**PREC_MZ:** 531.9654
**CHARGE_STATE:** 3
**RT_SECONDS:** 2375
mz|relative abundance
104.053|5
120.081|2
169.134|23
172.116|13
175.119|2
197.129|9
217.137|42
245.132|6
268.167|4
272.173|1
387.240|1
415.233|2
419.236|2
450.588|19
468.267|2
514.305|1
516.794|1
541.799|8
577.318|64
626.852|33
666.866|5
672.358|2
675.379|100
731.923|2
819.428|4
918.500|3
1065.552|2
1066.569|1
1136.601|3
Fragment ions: 175.119 [y1 +R]; 272.173 [y2 +P]; 419.236 [y3 +F]; 468.267 [y7++]; 541.799 [y8++ +F]; 577.318 [y9++ +A]; 626.852 [y10++ +V]; 675.379 [y11++ +P]; 450.588 [y11+++]; 731.923 [y12++ +I]; 245.132 [b2 +MI]; 672.358 [y5-NH3]; 819.428 [y6-NH3]; 918.500 [y7-NH3]; 1136.601 [y9-NH3]; 666.866 [y11-NH3++]; 217.137 [a2]; 169.134 [int. PV-CO]; 197.129 [int. PV]; 268.167 [int. PVA]; 415.233 [int. PVAF]; 514.305 [int. PVAFV]; 104.053 [M immonium]; 120.081 [F immonium]
Peptide candidates:
1. MIPVAFVFNRFPR, probability 99%
PTMs: none
Formula: C77H116N20O15S
Calculated mass: 1592.8650 Da
Error: +5.9 ppm
Explained intensity: 95%
Cleavages seen: 9 of 12
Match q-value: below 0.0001
Protein: Chemotaxis protein CheA (cheA, Q6LYR1)
Position in protein: 605-617
Organism: Methanococcus maripaludis
Measured neutral mass: 1592.874 Da
Order taken from the database: V7-R10

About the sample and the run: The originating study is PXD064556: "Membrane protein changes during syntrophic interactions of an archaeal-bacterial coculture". The study's record names Nitratidesulfovibrio vulgaris str. Hildenborough and Methanococcus maripaludis S2. Recorded for this sample: treatment: monoculture; material: whole cells; medium: CCMA medium, anaerobic, 37 °C; time: stationary phase. Proteins were proteolysed with trypsin. Instrument used: Orbitrap Exploris 480. Fragmentation used: HCD.